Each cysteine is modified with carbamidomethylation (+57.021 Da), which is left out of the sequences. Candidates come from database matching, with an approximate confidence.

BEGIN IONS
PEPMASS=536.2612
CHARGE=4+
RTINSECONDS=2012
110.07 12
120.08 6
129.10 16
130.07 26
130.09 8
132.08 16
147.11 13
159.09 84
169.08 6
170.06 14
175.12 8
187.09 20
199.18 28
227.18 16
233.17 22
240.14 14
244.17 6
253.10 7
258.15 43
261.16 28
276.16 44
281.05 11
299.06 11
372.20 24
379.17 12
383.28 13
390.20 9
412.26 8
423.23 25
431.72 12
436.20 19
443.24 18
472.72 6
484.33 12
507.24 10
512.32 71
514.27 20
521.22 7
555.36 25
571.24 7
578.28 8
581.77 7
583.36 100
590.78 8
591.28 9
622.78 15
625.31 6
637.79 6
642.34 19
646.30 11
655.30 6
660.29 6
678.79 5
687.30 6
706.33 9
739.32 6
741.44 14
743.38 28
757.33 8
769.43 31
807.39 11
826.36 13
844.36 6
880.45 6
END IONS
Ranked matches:
  RILEAWEANDHTQAAGGM[+15.9949]R, confident, 99%
Monoisotopic mass: 2141.0072 Da | Explained intensity: 55% | Cleavages seen: 13 of 18 | From protein: Serine/threonine-protein phosphatase 6 regulatory subunit 2 (PPP6R2, O75170) | Position in protein: 455-473 | Precursor neutral mass: 2141.016 Da | Order not fixed by the main ion series: R1-L3, A8-D10, G17-M18
Fragment matches: [(175.12, "y1"), (379.17, "y3"), (436.20, "y4"), (507.24, "y5"), (578.28, "y6"), (706.33, "y7"), (807.39, "y8"), (472.72, "y9++"), (622.78, "y12++"), (687.30, "y13++"), (383.28, "b3"), (512.32, "b4"), (583.36, "b5"), (769.43, "b6"), (372.20, "y4-CH4SO"), (443.24, "y5-CH4SO"), (514.27, "y6-CH4SO"), (642.34, "y7-CH4SO"), (743.38, "y8-CH4SO"), (590.78, "y12-CH4SO++"), (655.30, "y13-CH4SO++"), (678.79, "y13-NH3++"), (591.28, "b10-NH3++"), (484.33, "a4"), (555.36, "a5"), (741.44, "a6"), (110.07, "imm. H"), (159.09, "imm. W")]

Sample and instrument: Organism of origin: Homo sapiens. Tandem mass spectra were obtained by HCD.